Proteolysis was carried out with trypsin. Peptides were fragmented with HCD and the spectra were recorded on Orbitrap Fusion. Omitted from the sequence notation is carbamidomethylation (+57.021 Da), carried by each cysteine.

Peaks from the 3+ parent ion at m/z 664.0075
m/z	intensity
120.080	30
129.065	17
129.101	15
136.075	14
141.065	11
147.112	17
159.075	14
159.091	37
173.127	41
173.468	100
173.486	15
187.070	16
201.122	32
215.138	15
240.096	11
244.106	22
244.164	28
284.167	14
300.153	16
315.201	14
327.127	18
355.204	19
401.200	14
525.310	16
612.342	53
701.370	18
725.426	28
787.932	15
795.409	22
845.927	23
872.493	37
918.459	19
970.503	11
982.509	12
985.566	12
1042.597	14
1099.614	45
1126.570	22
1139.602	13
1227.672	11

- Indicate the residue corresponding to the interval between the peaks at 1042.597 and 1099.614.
  The observed gap, 57.017, agrees with the residue mass of glycine (G), 57.021.

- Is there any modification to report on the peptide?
  None to report.

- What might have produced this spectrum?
  ADLTGMSSQGGLFLSAVAHK (0.99)

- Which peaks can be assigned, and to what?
  120.08	F immonium
129.10	y1-H2O
147.11	y1
159.08	a2
173.13	internal LS-CO
187.07	b2
201.12	internal LS
215.14	internal LT
284.17	y2
300.15	b3
355.20	y3
401.20	b4
525.31	y5
612.34	y6
701.37	y14^2+
725.43	y7
795.41	y16^2+
845.93	y17^2+
872.49	y8
985.57	y9
1042.60	y10
1099.61	y11
1227.67	y12

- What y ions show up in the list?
  y1, y2, y3, y5, y6, y7, y8, y9, y10, y11, y12, y14, y16 and y17.

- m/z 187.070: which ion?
  The peak at m/z 187.070 is the ion b2, which here means the first 2 residues (AD), charge 1+.

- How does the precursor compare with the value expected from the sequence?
  The calculated m/z is 664.0069, so the error is +0.9 ppm.

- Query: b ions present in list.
  b2, b3 and b4.